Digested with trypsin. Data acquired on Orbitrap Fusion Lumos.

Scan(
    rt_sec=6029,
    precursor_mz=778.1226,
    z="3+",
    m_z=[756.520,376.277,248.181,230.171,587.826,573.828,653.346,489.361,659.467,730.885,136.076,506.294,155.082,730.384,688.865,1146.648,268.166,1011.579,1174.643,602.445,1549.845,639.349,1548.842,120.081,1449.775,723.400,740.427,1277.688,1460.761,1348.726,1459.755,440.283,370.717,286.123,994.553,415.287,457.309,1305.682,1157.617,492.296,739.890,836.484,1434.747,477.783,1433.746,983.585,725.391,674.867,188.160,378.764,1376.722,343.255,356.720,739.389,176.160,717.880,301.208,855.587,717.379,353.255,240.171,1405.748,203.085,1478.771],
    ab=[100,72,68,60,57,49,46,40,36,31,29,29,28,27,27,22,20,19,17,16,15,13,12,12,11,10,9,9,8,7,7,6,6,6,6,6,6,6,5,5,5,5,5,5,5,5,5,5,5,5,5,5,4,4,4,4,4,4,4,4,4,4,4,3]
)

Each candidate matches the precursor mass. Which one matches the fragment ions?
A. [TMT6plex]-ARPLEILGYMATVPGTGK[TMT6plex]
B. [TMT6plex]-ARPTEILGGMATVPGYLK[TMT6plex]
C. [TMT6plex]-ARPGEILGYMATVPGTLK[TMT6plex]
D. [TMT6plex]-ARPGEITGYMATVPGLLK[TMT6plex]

D, peptide [TMT6plex]-ARPGEITGYMATVPGLLK[TMT6plex]. How many b and y ions does each candidate match? 3 for A, 4 for B, 6 for C and 21 for D.

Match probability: 99%
Identified fragments:
| m/z | ion |
|---|---|
| 136.08 | immonium Y |
| 155.08 | int PG |
| 203.09 | int MA |
| 230.17 | intact tag |
| 268.17 | int PGL |
| 301.21 | b1 |
| 370.72 | b5²⁺ |
| 376.28 | y1 |
| 378.76 | y5²⁺ |
| 440.28 | b2-NH3 |
| 457.31 | b2 |
| 477.78 | b7²⁺ |
| 489.36 | y2 |
| 506.29 | b8²⁺ |
| 587.83 | b9²⁺ |
| 602.45 | y3 |
| 653.35 | b10²⁺ |
| 659.47 | y4 |
| 688.87 | b11²⁺ |
| 723.40 | b5-NH3 |
| 730.38 | b12-H2O²⁺ |
| 730.89 | b12-H2O²⁺ 13C |
| 739.39 | b12²⁺ |
| 739.89 | b12²⁺ 13C |
| 740.43 | b5 |
| 756.52 | y5 |
| 836.48 | b6-NH3 |
| 855.59 | y6 |
| 983.59 | a8 |
| 994.55 | b8-NH3 |
| 1011.58 | b8 |
| 1146.65 | a9 |
| 1157.62 | b9-NH3 |
| 1174.64 | b9 |
| 1277.69 | a10 |
| 1305.68 | b10 |
| 1348.73 | a11 |
| 1376.72 | b11 |
| 1459.76 | b12-H2O |
| 1460.76 | b12-H2O 13C |